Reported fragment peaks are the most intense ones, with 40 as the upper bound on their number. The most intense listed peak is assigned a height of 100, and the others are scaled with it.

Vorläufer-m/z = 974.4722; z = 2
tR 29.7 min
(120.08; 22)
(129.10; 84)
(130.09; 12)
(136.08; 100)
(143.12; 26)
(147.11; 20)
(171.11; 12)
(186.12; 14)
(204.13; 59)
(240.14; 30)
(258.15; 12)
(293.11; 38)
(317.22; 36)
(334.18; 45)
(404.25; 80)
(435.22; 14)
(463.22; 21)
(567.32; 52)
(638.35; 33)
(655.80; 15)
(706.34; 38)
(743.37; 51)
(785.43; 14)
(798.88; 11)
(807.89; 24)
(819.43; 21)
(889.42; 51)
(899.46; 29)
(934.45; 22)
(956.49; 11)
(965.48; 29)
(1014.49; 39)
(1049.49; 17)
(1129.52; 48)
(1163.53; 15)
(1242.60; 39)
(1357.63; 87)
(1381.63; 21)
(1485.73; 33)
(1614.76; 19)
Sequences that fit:
* GIYEKDLDDNFAYSLGK (0.99)
Calculated mass: 1946.9262 Da | Precursor mass error: +1.9 ppm | Bonds covered: 15 of 16 | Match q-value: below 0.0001 | Protein: Phosphoglucomutase/phosphomannomutase (manB, Q6LXH9) | Organism: Methanococcus maripaludis | Observed mass: 1946.930 Da | Residues the ladder does not order: G1-I2
Assignments:
m/z 120.08: Imm-F
m/z 129.10: y1-18
m/z 130.09: y1-17
m/z 136.08: Imm-Y
m/z 143.12: a2
m/z 147.11: y1
m/z 171.11: b2
m/z 186.12: y2-18
m/z 204.13: y2
m/z 240.14: int. EK-18
m/z 258.15: int. EK
m/z 293.11: int. YE
m/z 317.22: y3
m/z 334.18: b3
m/z 404.25: y4
m/z 435.22: a4
m/z 463.22: b4
m/z 567.32: y5
m/z 638.35: y6
m/z 655.80: b11^2
m/z 706.34: b6
m/z 743.37: y13^2
m/z 785.43: y7
m/z 798.88: y14-18^2
m/z 807.89: y14^2
m/z 819.43: b7
m/z 889.42: y15^2
m/z 899.46: y8
m/z 934.45: b8
m/z 1014.49: y9
m/z 1049.49: b9
m/z 1129.52: y10
m/z 1163.53: b10
m/z 1242.60: y11
m/z 1357.63: y12
m/z 1381.63: b12
m/z 1485.73: y13
m/z 1614.76: y14

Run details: The study covers Nitratidesulfovibrio vulgaris str. Hildenborough and Methanococcus maripaludis S2. Conditions of this sample: treatment: monoculture; material: whole cells; medium: CCMA medium, anaerobic, 37 °C; time: stationary phase. Enzymatic digestion was performed using trypsin. The instrument in this experiment was Orbitrap Exploris 480; ions were fragmented by HCD.